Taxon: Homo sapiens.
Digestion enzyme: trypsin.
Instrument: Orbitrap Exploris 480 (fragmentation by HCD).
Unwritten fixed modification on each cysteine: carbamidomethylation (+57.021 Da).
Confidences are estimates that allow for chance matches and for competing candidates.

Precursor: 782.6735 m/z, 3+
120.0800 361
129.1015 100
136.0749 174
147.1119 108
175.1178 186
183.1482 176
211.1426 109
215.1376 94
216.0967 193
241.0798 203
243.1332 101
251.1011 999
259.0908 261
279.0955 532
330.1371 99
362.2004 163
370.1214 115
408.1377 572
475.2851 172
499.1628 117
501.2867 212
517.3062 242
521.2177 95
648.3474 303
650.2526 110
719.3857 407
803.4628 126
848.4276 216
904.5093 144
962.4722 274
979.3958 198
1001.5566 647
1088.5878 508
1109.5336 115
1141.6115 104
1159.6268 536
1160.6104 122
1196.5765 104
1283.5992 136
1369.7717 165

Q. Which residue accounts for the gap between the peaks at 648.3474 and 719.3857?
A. The distance between the peaks is 71.0383, which fits the residue mass of alanine (A), 71.0371.

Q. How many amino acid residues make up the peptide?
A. The peptide is 20 residues long.

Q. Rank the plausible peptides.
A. EEEELSSQMSSFNEAMTQIR (prob. 0.99)

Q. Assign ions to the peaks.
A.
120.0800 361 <imm. F>
129.1015 100 <?>
136.0749 174 <?>
147.1119 108 <?>
175.1178 186 <y1>
183.1482 176 <?>
211.1426 109 <?>
215.1376 94 <?>
216.0967 193 <?>
241.0798 203 <b2-18>
243.1332 101 <?>
251.1011 999 <?>
259.0908 261 <b2>
279.0955 532 <?>
330.1371 99 <?>
362.2004 163 <?>
370.1214 115 <b3-18>
408.1377 572 <?>
475.2851 172 <?>
499.1628 117 <b4-18>
501.2867 212 <?>
517.3062 242 <y4>
521.2177 95 <?>
648.3474 303 <y5>
650.2526 110 <?>
719.3857 407 <y6>
803.4628 126 <?>
848.4276 216 <y7>
904.5093 144 <?>
962.4722 274 <y8>
979.3958 198 <?>
1001.5566 647 <?>
1088.5878 508 <?>
1109.5336 115 <y9>
1141.6115 104 <?>
1159.6268 536 <?>
1160.6104 122 <?>
1196.5765 104 <y10>
1283.5992 136 <y11>
1369.7717 165 <?>
Probably co-isolated: DYEIESQNPLASPTNTLLGSAK/3 at m/z 783.39, with y1 147.1119, b2 279.0955, y4 362.2004, b3 408.1377, y5 475.2851, y8 803.4628, y9 904.5093, b8 979.3958, y10 1001.5566, y11 1088.5878, y12 1159.6268, y14 1369.7717